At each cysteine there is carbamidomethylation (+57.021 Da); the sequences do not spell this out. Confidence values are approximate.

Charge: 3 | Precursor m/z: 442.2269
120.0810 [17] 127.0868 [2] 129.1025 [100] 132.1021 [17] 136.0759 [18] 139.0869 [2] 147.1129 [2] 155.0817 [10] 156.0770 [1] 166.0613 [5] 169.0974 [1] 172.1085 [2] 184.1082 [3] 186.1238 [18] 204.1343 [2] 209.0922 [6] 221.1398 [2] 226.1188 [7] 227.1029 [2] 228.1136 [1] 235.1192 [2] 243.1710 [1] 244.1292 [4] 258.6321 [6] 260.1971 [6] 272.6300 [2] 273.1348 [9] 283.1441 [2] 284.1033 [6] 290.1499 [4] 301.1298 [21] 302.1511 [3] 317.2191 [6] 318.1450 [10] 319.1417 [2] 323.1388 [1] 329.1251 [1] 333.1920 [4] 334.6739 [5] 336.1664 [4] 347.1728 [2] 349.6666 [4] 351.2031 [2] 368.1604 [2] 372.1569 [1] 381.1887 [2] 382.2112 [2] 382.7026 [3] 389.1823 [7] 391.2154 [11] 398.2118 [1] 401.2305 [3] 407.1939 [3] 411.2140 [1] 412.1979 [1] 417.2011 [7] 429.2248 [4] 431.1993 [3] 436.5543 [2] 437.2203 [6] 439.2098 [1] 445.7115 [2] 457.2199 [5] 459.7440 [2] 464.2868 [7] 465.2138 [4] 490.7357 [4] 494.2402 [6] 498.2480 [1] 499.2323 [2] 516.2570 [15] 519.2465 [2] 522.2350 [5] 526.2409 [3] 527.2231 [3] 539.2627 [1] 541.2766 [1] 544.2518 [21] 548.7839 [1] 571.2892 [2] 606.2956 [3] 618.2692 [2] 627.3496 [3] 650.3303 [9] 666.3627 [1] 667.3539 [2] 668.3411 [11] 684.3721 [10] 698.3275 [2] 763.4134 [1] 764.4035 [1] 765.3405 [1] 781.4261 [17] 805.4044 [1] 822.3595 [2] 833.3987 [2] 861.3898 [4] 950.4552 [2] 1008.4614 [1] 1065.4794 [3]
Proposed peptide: DKYHPGYFGKL [firm, 98%]
Formula: C64H89N15O16; Protein match: Large ribosomal subunit protein uL15 (LOC113508582, A0A7E5X521); Location: 46-56; Species: Trichoplusia ni; Observed mass: 1323.659 Da; Termini: one end was not made by the enzyme
Ion assignments: b4 = 544.25, immonium Y = 136.08, immonium F = 120.08, y1 = 132.10, y7 = 781.43, a4 = 516.26, y7++ = 391.22, y6 = 684.37, internal-PGY = 318.15, internal-PGYFGK = 650.33, b3-H2O = 389.18, y4 = 464.29, b2-H2O = 226.12, y3 = 317.22, y2 = 260.20, internal-PGYFG = 522.24, internal-FGK = 333.19, internal-PGYF = 465.21, b7 = 861.39, internal-KYH = 429.22, b2 = 244.13, b6++ = 349.67, b4-NH3 = 527.22, y5 = 627.35, b4-H2O = 526.24, b3 = 407.19, b9 = 1065.48, y7-NH3++ = 382.70, b7++ = 431.20, y8++ = 459.74, internal-GYF = 368.16, b6 = 698.33, a7 = 833.40, b2-NH3 = 227.10, b4++ = 272.63, prec-NH3+++ = 436.55, b8 = 1008.46, y2-NH3 = 243.17, y7-NH3 = 764.40, y9++ = 541.28

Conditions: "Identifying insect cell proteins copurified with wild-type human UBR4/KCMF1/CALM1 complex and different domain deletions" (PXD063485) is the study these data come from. The biological source of the sample is Trichoplusia ni. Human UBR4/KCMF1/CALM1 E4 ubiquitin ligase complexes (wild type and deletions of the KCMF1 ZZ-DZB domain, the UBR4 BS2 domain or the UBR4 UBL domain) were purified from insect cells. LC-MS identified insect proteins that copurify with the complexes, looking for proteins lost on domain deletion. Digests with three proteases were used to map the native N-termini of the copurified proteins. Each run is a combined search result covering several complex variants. The sample: strain: High Five cells; material: purified recombinant human UBR4/KCMF1/CALM1 complex with copurified insect proteins; extract: HisTrap affinity and size-exclusion purification. The digestion used Asp-N. The measurements used Orbitrap Exploris 480 as the mass spectrometer and HCD for fragmentation.